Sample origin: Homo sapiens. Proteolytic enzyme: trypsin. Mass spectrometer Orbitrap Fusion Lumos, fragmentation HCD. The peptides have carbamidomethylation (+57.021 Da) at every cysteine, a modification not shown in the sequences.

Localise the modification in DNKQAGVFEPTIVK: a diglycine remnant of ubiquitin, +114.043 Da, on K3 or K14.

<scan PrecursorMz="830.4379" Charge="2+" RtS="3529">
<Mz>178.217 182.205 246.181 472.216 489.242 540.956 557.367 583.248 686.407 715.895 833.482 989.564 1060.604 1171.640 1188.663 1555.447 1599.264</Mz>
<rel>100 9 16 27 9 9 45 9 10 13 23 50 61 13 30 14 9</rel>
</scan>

There is a fit between y5+ at 557.367, y9+ at 989.564 and y10+ at 1060.604 and K3, and none between y5+ at 557.367, y9+ at 989.564 and y10+ at 1060.604 and K14. K3 bears the modification, and the peptide is DNK(gg)QAGVFEPTIVK.

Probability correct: 99%
Peak annotations: [(1060.604, "y10+"), (989.564, "y9+"), (557.367, "y5+"), (1188.663, "y11+"), (472.216, "b3+"), (833.482, "y7+"), (246.181, "y2+"), (1171.640, "y11-NH3+"), (715.895, "y12++"), (686.407, "y6+"), (583.248, "b4-NH3+")]